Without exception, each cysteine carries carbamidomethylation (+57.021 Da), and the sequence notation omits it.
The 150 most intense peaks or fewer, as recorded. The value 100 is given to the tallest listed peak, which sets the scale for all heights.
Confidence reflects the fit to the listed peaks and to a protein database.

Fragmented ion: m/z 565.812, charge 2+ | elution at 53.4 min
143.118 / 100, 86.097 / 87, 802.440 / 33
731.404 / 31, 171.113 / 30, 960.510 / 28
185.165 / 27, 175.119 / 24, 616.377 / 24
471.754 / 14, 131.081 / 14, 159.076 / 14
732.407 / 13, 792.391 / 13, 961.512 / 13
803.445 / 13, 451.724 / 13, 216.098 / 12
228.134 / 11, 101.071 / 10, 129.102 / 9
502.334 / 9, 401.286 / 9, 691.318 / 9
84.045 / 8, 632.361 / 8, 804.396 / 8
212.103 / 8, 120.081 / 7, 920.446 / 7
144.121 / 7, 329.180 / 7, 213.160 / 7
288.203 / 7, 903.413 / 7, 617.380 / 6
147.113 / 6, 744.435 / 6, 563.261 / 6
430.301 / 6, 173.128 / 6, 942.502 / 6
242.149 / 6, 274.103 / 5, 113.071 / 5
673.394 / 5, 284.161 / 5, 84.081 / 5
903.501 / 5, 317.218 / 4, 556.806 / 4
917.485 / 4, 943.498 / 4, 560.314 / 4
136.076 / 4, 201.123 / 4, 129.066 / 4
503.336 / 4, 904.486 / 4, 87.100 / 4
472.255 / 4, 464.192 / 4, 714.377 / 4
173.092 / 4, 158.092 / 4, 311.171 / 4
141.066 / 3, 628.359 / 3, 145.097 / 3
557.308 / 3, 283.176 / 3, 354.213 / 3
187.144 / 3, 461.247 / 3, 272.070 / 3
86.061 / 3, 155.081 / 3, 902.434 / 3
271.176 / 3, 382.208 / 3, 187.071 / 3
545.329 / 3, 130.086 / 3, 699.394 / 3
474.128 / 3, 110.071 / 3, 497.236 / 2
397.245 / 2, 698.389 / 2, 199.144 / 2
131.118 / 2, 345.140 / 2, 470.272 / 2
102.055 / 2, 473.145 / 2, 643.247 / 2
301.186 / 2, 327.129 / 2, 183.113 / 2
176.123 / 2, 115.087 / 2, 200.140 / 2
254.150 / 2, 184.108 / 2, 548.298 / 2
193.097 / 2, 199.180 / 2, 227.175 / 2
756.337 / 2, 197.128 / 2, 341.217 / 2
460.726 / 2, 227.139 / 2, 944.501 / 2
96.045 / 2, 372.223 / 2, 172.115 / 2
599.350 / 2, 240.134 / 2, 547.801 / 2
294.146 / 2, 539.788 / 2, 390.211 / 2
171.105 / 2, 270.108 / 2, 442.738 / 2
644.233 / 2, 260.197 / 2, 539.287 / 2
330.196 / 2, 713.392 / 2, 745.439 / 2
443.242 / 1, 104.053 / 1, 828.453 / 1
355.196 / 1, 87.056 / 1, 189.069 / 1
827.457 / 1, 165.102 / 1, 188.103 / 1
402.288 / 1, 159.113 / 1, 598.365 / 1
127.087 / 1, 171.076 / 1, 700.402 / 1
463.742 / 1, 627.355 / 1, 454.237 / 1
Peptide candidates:
1) GLGTADNTLIR | 99%
PTMs: none
Calculated monoisotopic mass: 1129.6091 Da
Matched intensity: 62%
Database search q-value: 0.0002
Precursor neutral mass: 1129.609 Da
Order not fixed by the main ion series: G1-L2
Identified fragments:
- 175.12: y1
- 288.20: y2
- 401.29: y3
- 502.33: y4
- 616.38: y5
- 731.40: y6
- 802.44: y7
- 960.51: y9
- 171.11: b2
- 228.13: b3
- 329.18: b4
- 158.09: y1-NH3
- 271.18: y2-NH3
- 598.37: y5-H2O
- 599.35: y5-NH3
- 713.39: y6-H2O
- 714.38: y6-NH3
- 942.50: y9-H2O
- 471.75: y9-H2O++
- 311.17: b4-H2O
- 382.21: b5-H2O
- 497.24: b6-H2O
- 143.12: a2
- 200.14: a3
- 301.19: a4
- 556.81: p-H2O++
- 131.08: int(GT-CO)
- 141.07: int(GT-H2O)
- 145.10: int(TA-CO)
- 155.08: int(TA-H2O)
- 159.08: int(GT)
- 173.09: int(TA)
- 187.07: int(AD)
- 188.10: int(NT-CO)
- 199.18: int(LI-CO)
- 216.10: int(NT)
- 227.18: int(LI)
- 345.14: int(GTAD)
- 86.10: immonium L/I
- 87.06: immonium N
- 87.10: immonium L/I isotope
- 144.12: a2 isotope
- 172.12: b2 isotope
- 176.12: y1 isotope
- 402.29: y3 isotope
- 472.26: y9-H2O++ isotope
- 503.34: y4 isotope
- 557.31: p-H2O++ isotope
- 617.38: y5 isotope
- 732.41: y6 isotope
- 803.45: y7 isotope
- 943.50: y9-H2O isotope
- 944.50: y9-H2O 2nd isotope
- 961.51: y9 isotope

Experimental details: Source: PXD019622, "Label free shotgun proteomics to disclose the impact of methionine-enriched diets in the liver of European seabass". Source species: Dicentrarchus labrax. The proteins had been digested by trypsin. Spectra were acquired on Q Exactive.